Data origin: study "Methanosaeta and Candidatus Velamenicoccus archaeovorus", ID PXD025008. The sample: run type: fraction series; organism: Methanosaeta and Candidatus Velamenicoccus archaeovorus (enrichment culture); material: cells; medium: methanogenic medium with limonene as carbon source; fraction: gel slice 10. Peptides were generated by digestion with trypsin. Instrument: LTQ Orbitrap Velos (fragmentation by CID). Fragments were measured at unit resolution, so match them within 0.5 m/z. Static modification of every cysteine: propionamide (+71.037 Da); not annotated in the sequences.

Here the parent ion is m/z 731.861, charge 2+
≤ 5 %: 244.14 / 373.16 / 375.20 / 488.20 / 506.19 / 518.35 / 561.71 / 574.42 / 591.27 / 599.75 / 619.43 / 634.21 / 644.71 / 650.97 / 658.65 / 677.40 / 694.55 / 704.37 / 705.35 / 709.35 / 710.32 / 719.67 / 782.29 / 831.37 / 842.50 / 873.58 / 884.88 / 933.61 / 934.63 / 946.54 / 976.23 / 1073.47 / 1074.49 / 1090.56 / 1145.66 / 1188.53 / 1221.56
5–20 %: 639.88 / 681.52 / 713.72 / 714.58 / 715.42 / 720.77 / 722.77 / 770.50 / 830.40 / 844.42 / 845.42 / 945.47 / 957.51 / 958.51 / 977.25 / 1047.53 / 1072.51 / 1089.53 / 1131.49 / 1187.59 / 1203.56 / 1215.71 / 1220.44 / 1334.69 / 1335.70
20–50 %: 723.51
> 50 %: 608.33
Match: KFDDIYYTIER
Match probability: 0.99
Other candidates: none
Monoisotopic mass: 1461.7140 Da
Intensity explained: 27%
Bond coverage: 7 of 10
Order not fixed by the main ion series: T8-R11
Peak labels: 373.16 = b3-H2O | 488.20 = b4-H2O | 506.19 = b4 | 518.35 = y4 | 619.43 = b5 | 681.52 = y5 | 722.77 = precursor-H2O²⁺ | 782.29 = b6 | 844.42 = y6 | 845.42 = y6 13C | 945.47 = b7 | 946.54 = b7 13C | 957.51 = y7 | 958.51 = y7 13C | 1072.51 = y8 | 1073.47 = y8 13C | 1187.59 = y9 | 1188.53 = y9 13C | 1334.69 = y10 | 1335.70 = y10 13C